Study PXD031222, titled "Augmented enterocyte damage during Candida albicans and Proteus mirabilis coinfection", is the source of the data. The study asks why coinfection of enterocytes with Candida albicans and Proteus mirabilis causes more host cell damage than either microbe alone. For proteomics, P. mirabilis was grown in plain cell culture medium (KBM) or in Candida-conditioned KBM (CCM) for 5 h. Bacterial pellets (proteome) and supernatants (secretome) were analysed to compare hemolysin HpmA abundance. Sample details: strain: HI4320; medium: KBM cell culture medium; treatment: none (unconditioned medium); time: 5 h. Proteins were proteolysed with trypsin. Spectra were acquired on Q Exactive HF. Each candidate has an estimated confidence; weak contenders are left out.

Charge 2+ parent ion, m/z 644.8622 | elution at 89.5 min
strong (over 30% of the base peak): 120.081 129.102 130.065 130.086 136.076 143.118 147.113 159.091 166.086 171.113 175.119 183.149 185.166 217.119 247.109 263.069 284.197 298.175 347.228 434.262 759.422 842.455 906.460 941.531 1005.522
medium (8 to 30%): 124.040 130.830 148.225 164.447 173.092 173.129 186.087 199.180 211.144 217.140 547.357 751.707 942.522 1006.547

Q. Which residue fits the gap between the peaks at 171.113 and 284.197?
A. The gap equals 113.084 and corresponds to leucine or isoleucine (L/I), which has a residue mass of 113.084.

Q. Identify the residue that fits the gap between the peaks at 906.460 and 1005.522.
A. The difference is 99.062, which corresponds to valine (V), residue mass 99.068.

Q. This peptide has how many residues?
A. 12 residues in total.

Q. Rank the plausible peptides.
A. LGIVM(ox)DPISSIK 99%

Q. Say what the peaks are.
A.
- 129.102: y1-H2O
- 130.086: y1-NH3
- 143.118: a2
- 147.113: y1
- 171.113: b2
- 284.197: b3
- 298.175: int(PIS)
- 347.228: y3
- 434.262: y4
- 759.422: y7
- 842.455: y8-CH4SO
- 906.460: y8
- 941.531: y9-CH4SO
- 1005.522: y9

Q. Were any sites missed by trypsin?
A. Missed sites: 0.

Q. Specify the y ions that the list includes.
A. y1, y3, y4, y7, y8 and y9.